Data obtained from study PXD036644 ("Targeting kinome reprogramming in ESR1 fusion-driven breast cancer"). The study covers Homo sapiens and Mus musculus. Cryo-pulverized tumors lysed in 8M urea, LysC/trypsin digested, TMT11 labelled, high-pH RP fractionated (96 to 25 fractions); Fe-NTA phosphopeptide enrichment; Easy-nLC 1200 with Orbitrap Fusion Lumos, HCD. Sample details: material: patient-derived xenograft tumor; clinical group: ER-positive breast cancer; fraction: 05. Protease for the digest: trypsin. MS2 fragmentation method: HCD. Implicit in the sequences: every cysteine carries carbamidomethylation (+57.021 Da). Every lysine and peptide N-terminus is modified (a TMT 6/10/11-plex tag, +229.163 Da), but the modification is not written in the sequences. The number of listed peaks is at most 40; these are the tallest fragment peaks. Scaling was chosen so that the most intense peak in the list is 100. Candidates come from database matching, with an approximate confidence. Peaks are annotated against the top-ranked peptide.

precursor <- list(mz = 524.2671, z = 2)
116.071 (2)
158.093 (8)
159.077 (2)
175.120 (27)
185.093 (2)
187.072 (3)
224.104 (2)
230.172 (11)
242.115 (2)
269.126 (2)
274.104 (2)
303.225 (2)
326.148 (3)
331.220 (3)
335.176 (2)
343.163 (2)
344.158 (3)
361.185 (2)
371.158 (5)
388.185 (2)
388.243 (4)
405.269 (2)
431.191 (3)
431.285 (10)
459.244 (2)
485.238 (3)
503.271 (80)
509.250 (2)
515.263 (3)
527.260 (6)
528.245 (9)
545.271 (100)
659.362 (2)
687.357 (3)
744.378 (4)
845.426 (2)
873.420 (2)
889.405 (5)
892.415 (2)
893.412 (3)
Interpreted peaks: 175.12 -> y(1); 361.19 -> y(3); 545.27 -> y(5); 331.22 -> b(1); 388.24 -> b(2); 503.27 -> b(3); 687.36 -> b(5); 744.38 -> b(6); 873.42 -> b(7); 158.09 -> y(1)-NH3; 344.16 -> y(3)-NH3; 431.19 -> y(4)-NH3; 527.26 -> y(5)-H2O; 528.25 -> y(5)-NH3; 303.23 -> a(1); 659.36 -> a(5); 845.43 -> a(7); 515.26 -> parent-H2O++; 159.08 -> int. GE-CO; 185.09 -> int. PS; 187.07 -> int. GE; 224.10 -> int. PSG-H2O; 242.12 -> int. PSG; 274.10 -> int. SGE; 371.16 -> int. PSGE; 230.17 -> tag ion
Best hit: TGDPSGER
Probability: 0.99
Competing matches: n/a
Modifications: only the fixed ones; Elemental formula: C39[13C]4H71N12[15N]O17; Mass error: +0.1 ppm; Explained intensity: 87%; Cleavages seen: 6 of 7; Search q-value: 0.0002